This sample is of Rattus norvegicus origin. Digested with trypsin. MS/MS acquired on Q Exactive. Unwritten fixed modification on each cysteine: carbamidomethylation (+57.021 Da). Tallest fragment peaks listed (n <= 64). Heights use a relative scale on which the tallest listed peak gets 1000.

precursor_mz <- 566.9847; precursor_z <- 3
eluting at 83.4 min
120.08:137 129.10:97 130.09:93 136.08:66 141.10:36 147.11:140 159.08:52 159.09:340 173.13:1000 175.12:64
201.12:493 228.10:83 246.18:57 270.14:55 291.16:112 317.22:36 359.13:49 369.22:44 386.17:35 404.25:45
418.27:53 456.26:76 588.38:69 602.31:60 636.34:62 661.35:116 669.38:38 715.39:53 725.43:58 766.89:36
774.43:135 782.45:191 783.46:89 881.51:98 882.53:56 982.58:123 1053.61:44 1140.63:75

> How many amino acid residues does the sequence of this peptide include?
Length: 18 residues.

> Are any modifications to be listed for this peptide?
Modifications to report: none.

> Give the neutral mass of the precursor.
1697.932 Da. Working: subtract the proton mass 1.00728 from the m/z, then multiply by 3.

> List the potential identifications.
SLLSSASATVGHGLTAVK
Confidence: 0.99

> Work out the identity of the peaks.
  147.11 y1
  246.18 y2
  317.22 y3
  418.27 y4
  588.38 y6
  725.43 y7
  782.45 y8
  881.51 y9
  982.58 y10
  1053.61 y11
  1140.63 y12
  201.12 b2
  129.10 y1-18
  130.09 y1-17
  173.13 a2
  159.08 int(SA)

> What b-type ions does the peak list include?
b2.

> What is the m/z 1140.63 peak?
The peak at m/z 1140.63 is assigned to y12, which represents the last 12 residues (SATVGHGLTAVK), charge 1+.

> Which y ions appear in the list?
y1, y2, y3, y4, y6, y7, y8, y9, y10, y11 and y12.